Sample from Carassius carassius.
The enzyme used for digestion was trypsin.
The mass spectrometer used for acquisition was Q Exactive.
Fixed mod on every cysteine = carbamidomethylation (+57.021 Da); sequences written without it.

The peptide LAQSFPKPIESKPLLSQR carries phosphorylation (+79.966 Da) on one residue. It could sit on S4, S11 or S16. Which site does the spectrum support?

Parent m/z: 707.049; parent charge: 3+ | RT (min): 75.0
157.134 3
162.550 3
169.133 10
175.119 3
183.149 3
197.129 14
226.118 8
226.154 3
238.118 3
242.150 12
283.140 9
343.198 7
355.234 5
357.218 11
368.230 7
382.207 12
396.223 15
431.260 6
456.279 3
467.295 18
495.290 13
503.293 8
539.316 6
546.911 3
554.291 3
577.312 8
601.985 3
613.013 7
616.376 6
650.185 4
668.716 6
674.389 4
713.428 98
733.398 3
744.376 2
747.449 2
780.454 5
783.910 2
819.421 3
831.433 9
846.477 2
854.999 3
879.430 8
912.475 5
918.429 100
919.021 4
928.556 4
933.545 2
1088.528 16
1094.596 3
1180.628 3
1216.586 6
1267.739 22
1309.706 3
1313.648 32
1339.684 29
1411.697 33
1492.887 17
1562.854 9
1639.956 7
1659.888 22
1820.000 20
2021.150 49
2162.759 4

Localization to S4 is in line with y11 at 1267.739, y13 at 1492.887 and y14 at 1639.956; localization to S11 is not. The site that agrees with y6 at 713.428, y11 at 1267.739 and y13 at 1492.887 is S4 and not S16. Assigned site S4: LAQS(+79.97)FPKPIESKPLLSQR.

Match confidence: 0.99
Fragment assignments: a2 157.134, y1 175.119, y6++ 357.218, b4-H3PO4 382.207, y4 503.293, int. PLLSQ 539.316, y5 616.376, precursor-H3PO4+++ 674.389, y6 713.428, y15-H3PO4++ 854.999, y16-H3PO4++ 919.021, y8 928.556, b11-H3PO4 1180.628, y11 1267.739, y13 1492.887, y14 1639.956